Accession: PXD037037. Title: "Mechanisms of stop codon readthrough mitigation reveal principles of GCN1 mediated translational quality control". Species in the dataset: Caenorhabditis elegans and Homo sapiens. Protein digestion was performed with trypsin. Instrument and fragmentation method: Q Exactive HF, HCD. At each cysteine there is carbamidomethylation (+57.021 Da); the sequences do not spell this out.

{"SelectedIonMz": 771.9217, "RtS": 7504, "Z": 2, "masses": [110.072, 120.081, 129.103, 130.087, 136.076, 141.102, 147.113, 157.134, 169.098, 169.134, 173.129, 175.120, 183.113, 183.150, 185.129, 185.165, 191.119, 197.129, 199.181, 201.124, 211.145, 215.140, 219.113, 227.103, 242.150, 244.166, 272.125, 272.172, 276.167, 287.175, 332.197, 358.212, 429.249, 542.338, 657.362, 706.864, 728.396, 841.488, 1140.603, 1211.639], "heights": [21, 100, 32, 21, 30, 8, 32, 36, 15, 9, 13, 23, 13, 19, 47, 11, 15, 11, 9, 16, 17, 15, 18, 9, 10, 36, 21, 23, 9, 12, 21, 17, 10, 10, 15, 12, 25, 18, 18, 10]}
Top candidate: IAFAGNQLADLANPK
Conf.: near certain, 99%
Modified residues: none; Elemental formula: C69H111N19O21; Monoisotopic mass: 1541.8202 Da; Mass error: +5.6 ppm; Bonds covered: 11 of 14; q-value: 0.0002; From protein: Piwi domain-containing protein (ppw-1, Q86NJ8); Residues: 458-472; Order not fixed by the main ion series: I1-A2, G5-Q7
Labelled peaks:
147.113  y1+
244.166  y2+
358.212  y3+
429.249  y4+
542.338  y5+
657.362  y6+
728.396  y7+
841.488  y8+
1140.603  y11+
1211.639  y12+
185.129  b2+
332.197  b3+
129.103  y1-H2O+
130.087  y1-NH3+
706.864  y14-NH3++
157.134  a2+
191.119  int AF-CO
219.113  int AF
242.150  int QL
120.081  imm. F